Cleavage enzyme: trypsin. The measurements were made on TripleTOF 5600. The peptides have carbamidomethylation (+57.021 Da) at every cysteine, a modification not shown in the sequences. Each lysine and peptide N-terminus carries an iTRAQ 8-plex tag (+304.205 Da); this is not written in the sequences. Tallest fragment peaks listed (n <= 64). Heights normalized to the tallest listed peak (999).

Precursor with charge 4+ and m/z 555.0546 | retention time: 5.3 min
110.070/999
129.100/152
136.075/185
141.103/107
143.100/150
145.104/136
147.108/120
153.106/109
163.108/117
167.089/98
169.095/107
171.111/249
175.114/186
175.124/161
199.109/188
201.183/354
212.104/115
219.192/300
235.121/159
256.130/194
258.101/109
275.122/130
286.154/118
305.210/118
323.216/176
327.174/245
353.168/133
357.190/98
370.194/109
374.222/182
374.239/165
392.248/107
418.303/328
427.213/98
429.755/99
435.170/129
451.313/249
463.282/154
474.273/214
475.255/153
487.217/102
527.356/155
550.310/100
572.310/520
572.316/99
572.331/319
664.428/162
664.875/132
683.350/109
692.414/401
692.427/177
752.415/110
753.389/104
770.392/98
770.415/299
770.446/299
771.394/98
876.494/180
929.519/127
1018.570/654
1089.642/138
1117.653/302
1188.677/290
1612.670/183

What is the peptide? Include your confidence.
1. IHHPSAAVAASTPTPTAGAR (confidence 99%)

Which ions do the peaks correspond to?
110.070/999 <imm H>
129.100/152 <none>
136.075/185 <none>
141.103/107 <none>
143.100/150 <none>
145.104/136 <none>
147.108/120 <none>
153.106/109 <none>
163.108/117 <none>
167.089/98 <none>
169.095/107 <none>
171.111/249 <none>
175.114/186 <none>
175.124/161 <none>
199.109/188 <internal-TP>
201.183/354 <none>
212.104/115 <none>
219.192/300 <none>
235.121/159 <internal-HP>
256.130/194 <internal-PSA>
258.101/109 <none>
275.122/130 <none>
286.154/118 <y3-NH3+>
305.210/118 <none>
323.216/176 <none>
327.174/245 <none>
353.168/133 <none>
357.190/98 <y4-NH3+>
370.194/109 <none>
374.222/182 <y4+>
374.239/165 <none>
392.248/107 <none>
418.303/328 <b1+>
427.213/98 <none>
429.755/99 <b5-H2O++>
435.170/129 <none>
451.313/249 <none>
463.282/154 <none>
474.273/214 <b6++>
475.255/153 <y5+>
487.217/102 <none>
527.356/155 <a2+>
550.310/100 <b8-H2O++>
572.310/520 <none>
572.316/99 <y6+>
572.331/319 <none>
664.428/162 <a3+>
664.875/132 <b11-H2O++>
683.350/109 <none>
692.414/401 <b3+>
692.427/177 <none>
752.415/110 <y8-H2O+>
753.389/104 <y8-NH3+>
770.392/98 <none>
770.415/299 <y8+>
770.446/299 <none>
771.394/98 <none>
876.494/180 <b5+>
929.519/127 <b6-H2O+>
1018.570/654 <b7+>
1089.642/138 <a8+>
1117.653/302 <b8+>
1188.677/290 <b9+>
1612.670/183 <none>

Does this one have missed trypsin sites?
None were missed.